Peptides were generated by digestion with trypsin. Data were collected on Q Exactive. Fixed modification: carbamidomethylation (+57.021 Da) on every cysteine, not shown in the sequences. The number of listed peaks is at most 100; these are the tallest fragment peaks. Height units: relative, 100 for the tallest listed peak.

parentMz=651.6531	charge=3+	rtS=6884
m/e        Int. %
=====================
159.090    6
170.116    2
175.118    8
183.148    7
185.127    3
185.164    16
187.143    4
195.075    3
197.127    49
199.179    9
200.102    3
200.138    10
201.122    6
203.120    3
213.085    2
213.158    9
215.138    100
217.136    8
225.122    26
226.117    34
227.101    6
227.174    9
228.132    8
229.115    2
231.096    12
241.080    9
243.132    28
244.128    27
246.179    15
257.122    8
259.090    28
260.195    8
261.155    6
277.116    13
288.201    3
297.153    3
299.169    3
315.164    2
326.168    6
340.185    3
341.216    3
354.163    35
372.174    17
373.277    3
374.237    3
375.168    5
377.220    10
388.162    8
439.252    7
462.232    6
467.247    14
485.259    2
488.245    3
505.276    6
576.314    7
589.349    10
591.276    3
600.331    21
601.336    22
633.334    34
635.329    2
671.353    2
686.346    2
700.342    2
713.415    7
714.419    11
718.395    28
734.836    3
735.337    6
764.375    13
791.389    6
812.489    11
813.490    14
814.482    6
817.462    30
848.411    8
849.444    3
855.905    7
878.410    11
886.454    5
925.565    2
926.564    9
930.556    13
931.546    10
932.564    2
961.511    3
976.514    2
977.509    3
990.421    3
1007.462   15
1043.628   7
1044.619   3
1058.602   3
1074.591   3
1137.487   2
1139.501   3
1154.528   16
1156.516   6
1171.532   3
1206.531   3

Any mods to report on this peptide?
No, nothing to report.

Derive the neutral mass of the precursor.
It comes to 1951.937 Da, via (m/z − 1.00728) × 3.

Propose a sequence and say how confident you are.
  EIELADKFENMGAQMVK - 0.99

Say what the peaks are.
a2 at 215.14, b2-H2O at 225.12, b2 at 243.13, y2 at 246.18, GAQ internal at 257.12, ADK internal at 315.16, b3-H2O at 354.16, b3 at 372.17, y3 at 377.22, MGAQ internal at 388.16, ADKF internal at 462.23, b4-H2O at 467.25, b4 at 485.26, y4-NH3 at 488.25, y4 at 505.28, y5 at 576.31, y6 at 633.33, y7 at 764.38, y14++ at 791.39, y15++ at 855.91, y8 at 878.41, y9-NH3 at 990.42, y9 at 1007.46, y10-NH3 at 1137.49, y10 at 1154.53

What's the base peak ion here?
The peak at m/z 215.138 belongs to a2, i.e. the first 2 residues (EI), charge 1+, minus CO.

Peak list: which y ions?
y2, y3, y4, y5, y6, y7, y8, y9, y10, y14 and y15.

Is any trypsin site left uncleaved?
Missed sites: 1, after K7.

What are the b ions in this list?
b2, b3 and b4.